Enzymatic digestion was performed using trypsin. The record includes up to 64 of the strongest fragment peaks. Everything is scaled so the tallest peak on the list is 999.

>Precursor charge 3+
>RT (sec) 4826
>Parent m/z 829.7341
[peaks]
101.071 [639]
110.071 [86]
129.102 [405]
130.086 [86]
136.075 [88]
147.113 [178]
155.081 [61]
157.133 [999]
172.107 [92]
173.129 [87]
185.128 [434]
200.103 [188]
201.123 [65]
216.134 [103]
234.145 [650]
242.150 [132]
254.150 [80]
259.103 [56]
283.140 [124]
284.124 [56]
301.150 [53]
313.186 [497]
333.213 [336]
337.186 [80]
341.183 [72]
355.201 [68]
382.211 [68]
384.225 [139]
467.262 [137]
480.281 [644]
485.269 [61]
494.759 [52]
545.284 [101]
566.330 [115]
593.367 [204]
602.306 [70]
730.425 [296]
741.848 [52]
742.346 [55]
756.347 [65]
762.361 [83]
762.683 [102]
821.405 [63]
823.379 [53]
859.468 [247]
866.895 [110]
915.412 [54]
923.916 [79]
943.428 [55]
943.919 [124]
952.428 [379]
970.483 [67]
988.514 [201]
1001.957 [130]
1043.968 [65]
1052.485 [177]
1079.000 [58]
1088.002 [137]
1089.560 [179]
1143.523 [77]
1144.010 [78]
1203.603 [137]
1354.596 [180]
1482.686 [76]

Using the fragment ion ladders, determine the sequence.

Taking the precursor at m/z 829.7341 with its charge of 3+, we get a neutral mass of 2486.180 Da.

The y-ion series, read from the C-terminus, with a start of 19.018 (water plus a proton):
y1 147.113: +128.095 = K
y2 234.145: +87.032 = S
y3 333.213: +99.068 = V
y4 480.281: +147.068 = F
y5 593.367: +113.086 = L/I
y6 730.425: +137.058 = H
y7 859.468: +129.043 = E
y8 988.514: +129.046 = E
y9 1089.560: +101.046 = T
y10 1203.603: +114.043 = N
y11 1354.596: +150.993 = C(+47.98)
y12 1482.686: +128.090 = K
Intact peptide (MH+) less the final y ion: 1004.50 = a gap that this step does not resolve

The b ions, taken from the N-terminus, build up from a proton (1.007):
b2 185.128: +184.121 = a gap consistent with A + L/I
b3 313.186: +128.058 = Q
b4 384.225: +71.039 = A
b5 485.269: +101.044 = T

Joining the ladders at b 485.269 and y 1482.686: 520.24 = a gap that this step does not resolve

Combined: (184.121 Da)QAT(520.24 Da)KC[Trioxidation]NTEEHLFVSK. These steps give only the mass of each gap. L is written for L/I.

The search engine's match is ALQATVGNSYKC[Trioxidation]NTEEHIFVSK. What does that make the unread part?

Gap 184.121 -> AL (184.121)
Gap 520.24 -> VGNSY (520.228)
Its calculated mass is 2486.175 Da, and the precursor gives 2486.180.

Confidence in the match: strong
Annotated peaks: 157.133 = a2; 234.145 = y2; 480.281 = y4; 101.071 = immonium Q; 313.186 = b3; 185.128 = b2; 129.102 = y1-18; 952.428 = y16(2+); 333.213 = y3; 730.425 = y6; 859.468 = y7; 593.367 = y5; 988.514 = y8; 200.103 = internal-QA; 1354.596 = y11; 1089.560 = y9; 147.113 = y1; 1052.485 = y18(2+); 384.225 = b4; 1088.002 = y19(2+); 1203.603 = y10; 467.262 = b5-18; 242.150 = internal-LQ; 1001.957 = y17(2+); 943.919 = y16-17(2+); 283.140 = internal-QAT-18; 566.330 = b6-18; 866.895 = y14(2+); 216.134 = y2-18; 545.284 = y9(2+); 172.107 = internal-QA-28; 136.075 = immonium Y; 173.129 = internal-TV-28; 130.086 = y1-17; 110.071 = immonium H; 923.916 = y15(2+); 1143.523 = y20-17(2+); 1482.686 = y12; 602.306 = y10(2+); 201.123 = internal-TV; 1043.968 = y18-17(2+); 485.269 = b5; 1079.000 = y19-18(2+); 259.103 = internal-GNS; 943.428 = y16-18(2+); 742.346 = y12(2+) iso1; 915.412 = y15-17(2+); 301.150 = internal-QAT; 823.379 = y13(2+); 741.848 = y12(2+); 494.759 = y8(2+)